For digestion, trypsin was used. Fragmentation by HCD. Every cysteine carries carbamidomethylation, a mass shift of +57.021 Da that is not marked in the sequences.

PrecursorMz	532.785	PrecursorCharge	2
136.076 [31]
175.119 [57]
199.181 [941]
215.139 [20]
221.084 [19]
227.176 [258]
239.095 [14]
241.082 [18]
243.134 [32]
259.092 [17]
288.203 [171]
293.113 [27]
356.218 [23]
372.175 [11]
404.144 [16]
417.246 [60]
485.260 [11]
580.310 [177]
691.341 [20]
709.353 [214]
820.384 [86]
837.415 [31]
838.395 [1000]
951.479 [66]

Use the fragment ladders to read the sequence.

The precursor ion (m/z 532.785, charge 2+) has a neutral mass of 1063.555 Da.

y ions, from the C-terminus, starting at water plus a proton (19.018):
y1 175.119: +156.101 = R
y2 288.203: +113.084 = L/I
y3 417.246: +129.043 = E
y4 580.310: +163.064 = Y
y5 709.353: +129.043 = tentatively E
y6 838.395: +129.042 = E
y7 951.479: +113.084 = L/I
From the last y ion to the intact peptide (MH+): 113.08 = L/I

Starting from a proton (1.007), the b series reads from the N-terminus:
b2 227.176: +226.169 = tentatively L/I + L/I
b3 356.218: +129.042 = E
b4 485.260: +129.042 = tentatively E

Combined: LLE[gap 129.042]YELR. These steps give only the mass of each gap. Any L could be I.

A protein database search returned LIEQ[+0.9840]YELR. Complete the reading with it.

The gap of 129.042 is Q[+0.9840], calculated 129.043.
The peptide's calculated mass is 1063.555 Da.

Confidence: 99%
Fragment assignments: 175.119 is y1+; 288.203 is y2+; 417.246 is y3+; 580.310 is y4+; 709.353 is y5+; 838.395 is y6+; 951.479 is y7+; 227.176 is b2+; 356.218 is b3+; 485.260 is b4+; 691.341 is y5-H2O+; 820.384 is y6-H2O+; 199.181 is a2+; 215.139 is int. IE-CO; 241.082 is int. EQ[+0.9840]-H2O; 243.134 is int. IE; 259.092 is int. EQ[+0.9840]; 293.113 is int. Q[+0.9840]Y; 372.175 is int. IEQ[+0.9840]; 136.076 is Y immonium